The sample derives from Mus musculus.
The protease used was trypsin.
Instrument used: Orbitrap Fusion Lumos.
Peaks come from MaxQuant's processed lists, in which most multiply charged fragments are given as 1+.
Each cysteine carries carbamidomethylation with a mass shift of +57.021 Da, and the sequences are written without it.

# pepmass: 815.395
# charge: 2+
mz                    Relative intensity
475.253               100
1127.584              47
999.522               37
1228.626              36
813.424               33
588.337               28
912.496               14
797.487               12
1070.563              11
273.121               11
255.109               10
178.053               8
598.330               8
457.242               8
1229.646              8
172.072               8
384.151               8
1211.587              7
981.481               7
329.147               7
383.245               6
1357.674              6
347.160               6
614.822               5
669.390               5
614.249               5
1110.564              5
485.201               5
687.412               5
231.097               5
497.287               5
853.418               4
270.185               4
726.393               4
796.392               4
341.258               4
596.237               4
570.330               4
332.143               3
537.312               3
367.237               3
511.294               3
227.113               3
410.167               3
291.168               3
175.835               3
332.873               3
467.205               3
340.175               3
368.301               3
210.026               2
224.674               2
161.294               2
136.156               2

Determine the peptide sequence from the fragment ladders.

The precursor has m/z 815.395 and charge 2+, which gives a neutral mass of 1628.775 Da.

y ladder (C-terminus first), start = water + proton (19.018):
y ion 383.245: +364.227 = a gap (residues unknown)
y ion 497.287: +114.042 = N
y ion 598.330: +101.043 = T
y ion 726.393: +128.063 = Q
y ion 813.424: +87.031 = S
y ion 912.496: +99.072 = V
y ion 999.522: +87.026 = S
y ion 1070.563: +71.041 = A
y ion 1127.584: +57.021 = G
y ion 1228.626: +101.042 = T
y ion 1357.674: +129.048 = E
Subtract the last y ion from the whole peptide (MH+): 272.11 = a gap (residues unknown)

b fragments, read from the N-terminus, starting with one proton (1.007):
b2 172.072: +171.065 = tentatively G + N, order unknown
b3 273.121: +101.049 = T

So far the sequence reads [171.065]TETGASVSQTN[364.227], with masses in place of the unread parts.

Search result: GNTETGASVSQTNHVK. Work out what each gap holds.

171.065 = GN (calculated 171.064)
364.227 = HVK (calculated 364.222)
Whole peptide: calculated 1628.775 Da, measured 1628.775.

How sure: 0.99
Fragment ions: 172.072 [b2+]; 231.097 [internal TE]; 255.109 [b3-H2O+]; 273.121 [b3+]; 383.245 [y3+]; 384.151 [b4-H2O+]; 485.201 [b5-H2O+]; 497.287 [y4+]; 598.330 [y5+]; 614.249 [b7-NH3+]; 614.822 [y12++]; 726.393 [y6+]; 796.392 [y7-NH3+]; 813.424 [y7+]; 912.496 [y8+]; 999.522 [y9+]; 1070.563 [y10+]; 1110.564 [y11-NH3+]; 1127.584 [y11+]; 1211.587 [y12-NH3+]; 1228.626 [y12+]; 1357.674 [y13+]